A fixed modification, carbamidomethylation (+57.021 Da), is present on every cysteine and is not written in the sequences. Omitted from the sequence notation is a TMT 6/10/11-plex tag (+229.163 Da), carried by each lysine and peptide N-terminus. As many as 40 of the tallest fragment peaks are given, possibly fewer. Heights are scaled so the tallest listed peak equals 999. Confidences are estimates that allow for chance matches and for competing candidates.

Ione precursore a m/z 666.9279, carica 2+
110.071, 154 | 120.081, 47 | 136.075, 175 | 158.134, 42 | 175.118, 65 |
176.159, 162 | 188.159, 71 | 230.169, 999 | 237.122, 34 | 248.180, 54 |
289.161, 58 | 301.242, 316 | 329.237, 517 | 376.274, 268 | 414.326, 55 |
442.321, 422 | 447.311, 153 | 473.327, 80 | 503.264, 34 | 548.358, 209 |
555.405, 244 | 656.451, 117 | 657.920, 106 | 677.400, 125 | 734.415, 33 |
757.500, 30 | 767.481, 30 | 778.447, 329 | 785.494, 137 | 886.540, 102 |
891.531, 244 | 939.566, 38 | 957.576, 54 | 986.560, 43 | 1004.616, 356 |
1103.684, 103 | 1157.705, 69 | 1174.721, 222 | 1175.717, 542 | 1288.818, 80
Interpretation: VLLTETAK
Posterior probability: 0.99
Not ruled out: n/a
Modifications: only the fixed ones; Monoisotopic mass: 1331.8430 Da; Precursor error: -1.3 ppm; Intensity explained: 70%; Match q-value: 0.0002; Protein's organism: Nematostella vectensis; Neutral mass: 1331.841 Da
Peak identities: 230.169: cleaved tag, 301.242: a1, 329.237: b1, 376.274: y1, 414.326: a2, 442.321: b2, 447.311: y2, 548.358: y3, 555.405: b3, 656.451: b4, 657.920: parent-H2O^2+, 677.400: y4, 757.500: a5, 767.481: b5-H2O, 778.447: y5, 785.494: b5, 886.540: b6, 891.531: y6, 939.566: b7-H2O, 957.576: b7, 1004.616: y7

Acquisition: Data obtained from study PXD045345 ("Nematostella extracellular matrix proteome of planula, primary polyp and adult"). Organism of origin: Nematostella vectensis. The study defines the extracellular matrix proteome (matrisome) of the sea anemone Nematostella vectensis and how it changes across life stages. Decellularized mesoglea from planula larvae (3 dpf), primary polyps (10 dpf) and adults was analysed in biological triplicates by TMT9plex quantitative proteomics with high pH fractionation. The sample: material: decellularized mesoglea (extracellular matrix). Proteolysis was carried out with trypsin. Which instrument? Q Exactive.